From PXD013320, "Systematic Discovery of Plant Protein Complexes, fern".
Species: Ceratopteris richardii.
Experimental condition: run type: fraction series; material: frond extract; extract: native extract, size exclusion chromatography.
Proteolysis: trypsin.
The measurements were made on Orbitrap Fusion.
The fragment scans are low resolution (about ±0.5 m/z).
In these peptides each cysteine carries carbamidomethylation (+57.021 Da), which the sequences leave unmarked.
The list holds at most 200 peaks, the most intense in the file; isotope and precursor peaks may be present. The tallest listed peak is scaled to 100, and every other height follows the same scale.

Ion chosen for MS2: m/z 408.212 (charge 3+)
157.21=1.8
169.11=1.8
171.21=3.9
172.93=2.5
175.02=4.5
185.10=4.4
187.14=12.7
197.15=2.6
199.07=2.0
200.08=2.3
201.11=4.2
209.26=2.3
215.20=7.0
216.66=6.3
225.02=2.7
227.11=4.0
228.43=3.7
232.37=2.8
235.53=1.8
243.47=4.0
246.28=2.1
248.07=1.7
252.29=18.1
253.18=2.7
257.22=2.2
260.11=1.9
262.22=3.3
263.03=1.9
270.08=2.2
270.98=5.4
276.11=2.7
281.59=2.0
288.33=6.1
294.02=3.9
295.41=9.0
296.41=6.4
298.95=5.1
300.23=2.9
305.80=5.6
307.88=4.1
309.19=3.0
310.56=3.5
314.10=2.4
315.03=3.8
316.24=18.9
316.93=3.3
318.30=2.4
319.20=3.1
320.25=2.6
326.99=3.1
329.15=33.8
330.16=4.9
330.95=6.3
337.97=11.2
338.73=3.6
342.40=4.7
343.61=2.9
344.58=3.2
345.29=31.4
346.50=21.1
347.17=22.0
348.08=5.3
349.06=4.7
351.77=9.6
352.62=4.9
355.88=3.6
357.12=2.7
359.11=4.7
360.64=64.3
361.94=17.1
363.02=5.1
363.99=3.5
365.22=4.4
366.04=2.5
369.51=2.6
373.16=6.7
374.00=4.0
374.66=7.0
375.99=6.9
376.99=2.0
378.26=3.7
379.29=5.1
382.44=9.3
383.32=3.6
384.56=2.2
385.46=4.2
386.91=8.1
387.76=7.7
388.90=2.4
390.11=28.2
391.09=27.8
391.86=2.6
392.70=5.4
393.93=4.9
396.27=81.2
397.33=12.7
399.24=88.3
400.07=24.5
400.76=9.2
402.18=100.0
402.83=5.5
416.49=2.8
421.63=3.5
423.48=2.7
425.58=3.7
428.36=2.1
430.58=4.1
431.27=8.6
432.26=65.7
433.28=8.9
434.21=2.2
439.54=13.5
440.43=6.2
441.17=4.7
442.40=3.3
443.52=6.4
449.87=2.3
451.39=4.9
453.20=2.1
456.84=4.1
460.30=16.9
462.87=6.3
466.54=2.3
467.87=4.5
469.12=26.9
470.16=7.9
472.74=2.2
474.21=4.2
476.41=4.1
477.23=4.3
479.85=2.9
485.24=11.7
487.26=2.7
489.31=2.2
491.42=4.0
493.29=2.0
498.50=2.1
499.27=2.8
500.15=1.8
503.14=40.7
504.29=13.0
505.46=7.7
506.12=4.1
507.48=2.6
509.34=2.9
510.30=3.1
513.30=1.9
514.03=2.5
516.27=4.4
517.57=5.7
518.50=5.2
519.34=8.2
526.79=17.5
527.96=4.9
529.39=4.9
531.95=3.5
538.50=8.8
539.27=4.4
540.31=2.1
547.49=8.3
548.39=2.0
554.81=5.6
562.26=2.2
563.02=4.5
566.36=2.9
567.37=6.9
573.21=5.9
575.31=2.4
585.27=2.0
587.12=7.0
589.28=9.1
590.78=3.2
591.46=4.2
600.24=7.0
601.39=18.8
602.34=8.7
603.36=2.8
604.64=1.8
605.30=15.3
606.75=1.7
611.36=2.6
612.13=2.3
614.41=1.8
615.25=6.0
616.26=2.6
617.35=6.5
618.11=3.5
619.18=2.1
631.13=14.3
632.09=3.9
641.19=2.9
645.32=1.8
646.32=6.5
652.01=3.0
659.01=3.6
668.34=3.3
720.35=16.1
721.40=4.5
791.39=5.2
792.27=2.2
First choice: FKEWEASGIR - 0.99
PTMs: none
Chemical formula: C56H83N15O16
Calculated monoisotopic mass: 1221.6142 Da
Explained intensity: 30%
Bonds covered: 4 of 9
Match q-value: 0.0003
Protein match: FAD-binding FR-type domain-containing protein (KP509_08G048700, A0A8T2UAA9)
Species: Ceratopteris richardii
Neutral mass: 1221.614 Da
Order not fixed by the main ion series: K2-E5, G8-R10
Assigned peaks:
| m/z | ion |
|---|---|
| 402.18 | precursor-H2O+++ |
| 396.27 | b6++ |
| 432.26 | y4 |
| 360.64 | b5++ |
| 503.14 | y5 |
| 345.29 | y3 |
| 252.29 | y5++ |
| 720.35 | b5 |
| 504.29 | y5 M+1 |
| 351.77 | b5-H2O++ |
| 433.28 | y4 M+1 |
| 538.50 | y9++ |
| 791.39 | b6 |
| 721.40 | b5 M+1 |
| 792.27 | b6 M+1 |